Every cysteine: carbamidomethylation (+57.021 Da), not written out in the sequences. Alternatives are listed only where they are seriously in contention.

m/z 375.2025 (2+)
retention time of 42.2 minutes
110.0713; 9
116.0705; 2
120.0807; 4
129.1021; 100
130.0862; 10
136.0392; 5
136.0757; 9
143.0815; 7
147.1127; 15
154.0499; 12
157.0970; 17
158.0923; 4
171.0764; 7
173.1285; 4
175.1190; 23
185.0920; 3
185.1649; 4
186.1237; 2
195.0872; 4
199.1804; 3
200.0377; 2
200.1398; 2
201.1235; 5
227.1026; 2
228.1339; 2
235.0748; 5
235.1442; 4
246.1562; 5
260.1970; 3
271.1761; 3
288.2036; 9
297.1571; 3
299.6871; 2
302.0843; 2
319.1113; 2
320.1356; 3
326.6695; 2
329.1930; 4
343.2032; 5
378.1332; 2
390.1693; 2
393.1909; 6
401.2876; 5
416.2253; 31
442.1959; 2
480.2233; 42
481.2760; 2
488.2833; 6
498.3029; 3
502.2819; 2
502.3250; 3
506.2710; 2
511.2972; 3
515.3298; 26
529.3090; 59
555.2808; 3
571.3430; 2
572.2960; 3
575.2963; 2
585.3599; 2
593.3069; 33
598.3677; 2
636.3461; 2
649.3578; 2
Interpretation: GVLSM[+15.9949]AR (possible) / GVISM[+15.9949]AR (unlikely)
I/L variants: identical fragment masses.
Observed mass: 748.390 Da
Interpreted peaks for the first candidate:
  129.1021 a2
  157.0970 b2
  158.0923 y1-17
  173.1285 LS-28 internal
  175.1190 y1
  201.1235 LS internal
  235.0748 SM[+15.9949] internal
  246.1562 y2
  297.1571 y5^2+
  329.1930 y3-64
  343.2032 precursor-64^2+
  393.1909 y3
  416.2253 y4-64
  480.2233 y4
  529.3090 y5-64
  593.3069 y5

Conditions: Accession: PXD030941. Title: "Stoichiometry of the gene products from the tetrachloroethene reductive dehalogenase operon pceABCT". The origin of the sample is Dehalobacter restrictus. Enzyme used for proteolysis: trypsin. The instrument in this experiment was Orbitrap Exploris 480; ions were fragmented by HCD.